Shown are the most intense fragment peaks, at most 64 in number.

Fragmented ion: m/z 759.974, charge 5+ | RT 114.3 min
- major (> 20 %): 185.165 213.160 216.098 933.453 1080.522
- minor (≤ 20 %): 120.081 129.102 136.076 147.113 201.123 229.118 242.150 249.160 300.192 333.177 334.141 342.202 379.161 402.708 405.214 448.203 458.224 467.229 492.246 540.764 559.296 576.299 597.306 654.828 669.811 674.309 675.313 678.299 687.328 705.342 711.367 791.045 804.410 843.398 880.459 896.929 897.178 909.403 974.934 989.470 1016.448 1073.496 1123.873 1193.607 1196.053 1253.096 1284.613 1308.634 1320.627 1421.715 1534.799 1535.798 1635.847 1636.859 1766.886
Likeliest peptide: VISQYLQSTHAPTHSDYTMTLLDLFEVEKDGEK [firm]
Formula: C168H259N41O57S
Protein: Poly [ADP-ribose] polymerase 2 (PARP2, Q9UGN5)
Location: 381-413
Stretches of unproven order: V1-I2, Q4-A11, P12-T18, G31-E32
Fragment matches: a2 (185.165), internal SQ (216.098), b2 (213.160), y9 (1080.522), y8 (933.453), Imm-F (120.081), y11 (1308.634), y7 (804.410), internal SQY (379.161), y6 (705.342), y3 (333.177), Imm-Y (136.076), y5 (576.299), y12 (1421.715), y10 (1193.607), y9++ (540.764), y1-H2O (129.102), y1 (147.113), y10++ (597.306), internal IS (201.123), y4 (448.203), y22++ (1284.613), internal LD (229.118), y12++ (711.367), internal LLD (342.202), internal LQ (242.150), internal ISQY (492.246), b3 (300.192), y14 isotope (1636.859), internal QYL (405.214), y14 (1635.847), y13 isotope (1535.798), y6-H2O (687.328), y8++ (467.229), y13 (1534.799), y8-H2O++ (458.224), y7++ (402.708), internal TMT (334.141), y15 (1766.886)

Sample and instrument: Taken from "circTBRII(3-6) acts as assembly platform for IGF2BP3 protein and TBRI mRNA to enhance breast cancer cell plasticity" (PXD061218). The sample analysed here came from Homo sapiens. Conditions of this sample: strain: MDA-MB-231; material: cell lysate; extract: RNA pull-down with biotinylated antisense probe, on-bead tryptic digest. The digestion used trypsin. Instrument: Orbitrap Exploris 480; fragmentation: HCD.